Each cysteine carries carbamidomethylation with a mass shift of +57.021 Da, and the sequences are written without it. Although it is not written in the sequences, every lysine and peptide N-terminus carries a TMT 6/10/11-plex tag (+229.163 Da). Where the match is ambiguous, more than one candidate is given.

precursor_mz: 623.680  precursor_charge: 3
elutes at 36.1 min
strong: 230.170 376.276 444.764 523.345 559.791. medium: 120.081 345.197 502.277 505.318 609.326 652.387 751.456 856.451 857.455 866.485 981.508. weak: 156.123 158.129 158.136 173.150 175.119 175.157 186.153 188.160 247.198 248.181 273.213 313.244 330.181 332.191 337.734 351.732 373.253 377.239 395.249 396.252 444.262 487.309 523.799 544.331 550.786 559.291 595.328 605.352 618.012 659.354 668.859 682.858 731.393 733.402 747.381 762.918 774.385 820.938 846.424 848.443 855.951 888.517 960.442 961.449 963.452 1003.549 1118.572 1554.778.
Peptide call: DKADDDVFEK (near certain)
Chemical formula: C74[13C]12H136N15[15N]3O27
Monoisotopic mass: 1868.0136 Da
Matched intensity: 63%
Bond coverage: 8 of 9
Source protein: Eukaryotic translation initiation factor 4 gamma 3 (Eif4g3, Q80XI3)
Protein positions: 843-852
Protein's organism: Mus musculus
Observed mass: 1868.018 Da
Labelled peaks: Imm-F at 120.081 | cleaved tag at 230.170 | b1 at 345.197 | b2^2 at 351.732 | y1 at 376.276 | b4^2 at 444.764 | y2-H2O at 487.309 | b5^2 at 502.277 | y2 at 505.318 | KAD internal at 544.331 | b6-H2O^2 at 550.786 | b6^2 at 559.791 | b7^2 at 609.326 | y3 at 652.387 | KADD internal at 659.354 | b8^2 at 682.858 | b9^2 at 747.381 | y4 at 751.456 | y9^2 at 762.918 | y5 at 866.485 | b4 at 888.517 | y6 at 981.508 | b5 at 1003.549 | b6 at 1118.572

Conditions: Taxon: Mus musculus. The sample: strain: C57BL/6 background; material: tibialis anterior muscle; health: mixed: healthy and Duchenne muscular dystrophy models; multiplexed genotypes: wild type, mdx, mdx52 (3 mice each); fraction: IEF fraction 22. The enzyme used for digestion was trypsin. Instrument: Q Exactive, HCD.